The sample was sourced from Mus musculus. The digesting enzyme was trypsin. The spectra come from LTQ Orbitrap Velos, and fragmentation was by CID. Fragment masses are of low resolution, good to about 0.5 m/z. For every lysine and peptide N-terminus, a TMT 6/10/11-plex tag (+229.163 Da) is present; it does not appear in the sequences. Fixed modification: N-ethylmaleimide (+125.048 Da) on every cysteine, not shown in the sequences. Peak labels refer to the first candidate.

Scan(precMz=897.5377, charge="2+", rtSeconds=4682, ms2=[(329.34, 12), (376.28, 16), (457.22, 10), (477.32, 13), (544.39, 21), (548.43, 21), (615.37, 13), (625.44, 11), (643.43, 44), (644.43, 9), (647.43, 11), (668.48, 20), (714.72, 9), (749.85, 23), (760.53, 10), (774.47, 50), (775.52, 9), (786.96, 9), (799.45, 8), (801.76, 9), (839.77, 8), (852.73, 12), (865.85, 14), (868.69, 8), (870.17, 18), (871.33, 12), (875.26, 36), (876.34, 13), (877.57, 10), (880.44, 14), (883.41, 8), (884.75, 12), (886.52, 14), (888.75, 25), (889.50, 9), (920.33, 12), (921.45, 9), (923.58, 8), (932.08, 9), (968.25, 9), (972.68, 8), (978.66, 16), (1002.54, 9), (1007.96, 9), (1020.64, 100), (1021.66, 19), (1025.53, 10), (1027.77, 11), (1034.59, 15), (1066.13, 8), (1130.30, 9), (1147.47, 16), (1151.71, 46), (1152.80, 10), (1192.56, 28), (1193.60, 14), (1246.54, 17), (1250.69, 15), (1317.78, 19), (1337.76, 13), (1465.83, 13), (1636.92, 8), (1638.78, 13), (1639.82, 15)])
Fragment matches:
329.34: b1
376.28: y1
457.22: b2
477.32: y2
544.39: b3
548.43: y3
615.37: a4
625.44: b4-H2O
643.43: b4
644.43: b4 iso1
647.43: y4
760.53: y5
774.47: b5
775.52: b5 iso1
888.75: p-H2O^2
923.58: y6
1020.64: y7
1021.66: y7 iso1
1034.59: b7
1151.71: y8
1152.80: y8 iso1
1250.69: y9
1317.78: b10
1337.76: y10
1465.83: y11
Interpretation: VQSVMPYLVATK
Reliability: 99%
Lower-ranked matches: none
PTMs: only the fixed ones
Calculated monoisotopic mass: 1793.0527 Da
Bond coverage: 11 of 11
Source protein: Very-long-chain 3-oxoacyl-CoA reductase (Hsd17b12, O70503)
Protein positions: 227-238
Peptide ends: one end was not made by the enzyme